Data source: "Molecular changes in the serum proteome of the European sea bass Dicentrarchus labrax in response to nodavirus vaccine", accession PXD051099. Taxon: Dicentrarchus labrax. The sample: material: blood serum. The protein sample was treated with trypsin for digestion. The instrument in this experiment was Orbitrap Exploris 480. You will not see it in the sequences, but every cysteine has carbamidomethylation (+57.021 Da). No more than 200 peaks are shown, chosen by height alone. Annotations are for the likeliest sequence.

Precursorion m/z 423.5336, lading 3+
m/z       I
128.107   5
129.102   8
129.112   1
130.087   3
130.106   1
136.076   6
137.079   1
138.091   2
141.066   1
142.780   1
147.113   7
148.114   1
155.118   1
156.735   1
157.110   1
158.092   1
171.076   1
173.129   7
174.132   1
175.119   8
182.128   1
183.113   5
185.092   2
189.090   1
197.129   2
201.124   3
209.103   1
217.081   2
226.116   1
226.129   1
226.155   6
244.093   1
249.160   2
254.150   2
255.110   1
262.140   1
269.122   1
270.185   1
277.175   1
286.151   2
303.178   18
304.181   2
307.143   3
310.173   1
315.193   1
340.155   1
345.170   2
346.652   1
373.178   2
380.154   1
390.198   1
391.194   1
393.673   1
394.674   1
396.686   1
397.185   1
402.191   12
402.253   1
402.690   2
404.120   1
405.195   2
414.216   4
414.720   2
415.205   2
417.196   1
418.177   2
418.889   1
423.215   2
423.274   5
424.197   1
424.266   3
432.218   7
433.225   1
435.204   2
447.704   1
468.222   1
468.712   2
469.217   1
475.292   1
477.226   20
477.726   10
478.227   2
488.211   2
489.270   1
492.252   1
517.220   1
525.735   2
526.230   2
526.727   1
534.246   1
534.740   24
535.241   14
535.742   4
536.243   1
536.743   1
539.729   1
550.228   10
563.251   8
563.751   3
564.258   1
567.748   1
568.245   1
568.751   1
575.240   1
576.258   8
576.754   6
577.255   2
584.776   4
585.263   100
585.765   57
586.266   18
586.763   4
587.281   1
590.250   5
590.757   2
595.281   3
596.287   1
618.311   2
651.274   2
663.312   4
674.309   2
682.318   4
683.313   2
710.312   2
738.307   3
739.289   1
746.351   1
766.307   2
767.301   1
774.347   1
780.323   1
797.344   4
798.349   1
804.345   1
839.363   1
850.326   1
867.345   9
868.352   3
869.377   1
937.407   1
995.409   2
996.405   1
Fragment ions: 175.119 [y1 +R]; 303.178 [y2 +Q]; 432.218 [y3 +E]; 595.281 [y4 +Y]; 682.318 [y5 +S]; 797.344 [y6 +D]; 477.226 [y7++ +R]; 534.740 [y8++ +N[Deamidated]]; 585.263 [y9++ +T]; 201.124 [b2 +VT]; 587.281 [b5 +N[Deamidated]RD]; 674.309 [b6 +S]; 157.110 [y1-H2O]; 158.092 [y1-NH3]; 286.151 [y2-NH3]; 780.323 [y6-NH3]; 468.222 [y7-H2O++]; 468.712 [y7-NH3++]; 525.735 [y8-H2O++]; 526.230 [y8-NH3++]; 576.258 [y9-H2O++]; 183.113 [b2-H2O]; 173.129 [a2]; 217.081 [internal-TN[Deamidated]]; 488.211 [internal-TN[Deamidated]RD]; 129.112 [imm R]; 136.076 [imm Y]; 137.079 [imm Y isotope]; 174.132 [a2 isotope]; 304.181 [y2 isotope]; 433.225 [y3 isotope]; 469.217 [y7-NH3++ isotope]; 477.726 [y7++ isotope]; 478.227 [y7++ 2nd isotope]; 526.727 [y8-NH3++ isotope]; 535.241 [y8++ isotope]; 535.742 [y8++ 2nd isotope]; 536.243 [y8++ 3rd isotope]; 576.754 [y9-H2O++ isotope]; 577.255 [y9-H2O++ 2nd isotope]; 585.765 [y9++ isotope]; 586.266 [y9++ 2nd isotope]; 586.763 [y9++ 3rd isotope]; 596.287 [y4 isotope]; 798.349 [y6 isotope]
Plausible peptides:
1. VTN[Deamidated]RDSYEQR - 0.99
Modifications: deamidation on N3
Theoretical neutral mass: 1267.5793 Da
Explained intensity: 65%
Cleavages seen: 9 of 9
Taxon: Dicentrarchus labrax
Neutral mass: 1267.579 Da
Stretches of unproven order: none